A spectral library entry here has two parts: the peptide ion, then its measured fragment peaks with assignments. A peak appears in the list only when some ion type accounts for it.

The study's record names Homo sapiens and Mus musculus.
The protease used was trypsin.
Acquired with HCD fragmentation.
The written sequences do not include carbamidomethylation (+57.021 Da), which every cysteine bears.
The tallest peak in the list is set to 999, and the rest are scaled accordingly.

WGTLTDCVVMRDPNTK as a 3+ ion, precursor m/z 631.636
129.102 123 y1-H2O
130.086 99 y1-NH3
147.113 166 y1
159.092 999 imm W
244.109 117 b2
248.160 237 y2
345.156 139 b3
610.300 185 y10++
625.964 62 parent-NH3+++
667.814 153 y11++
718.335 386 y12++
774.879 269 y13++
825.399 186 y14++
844.906 156 y15-H2O++
853.913 400 y15++
864.897 70 b15-H2O++
1219.595 49 y10
1334.618 78 y11
1435.656 62 y12
Conf.: 99%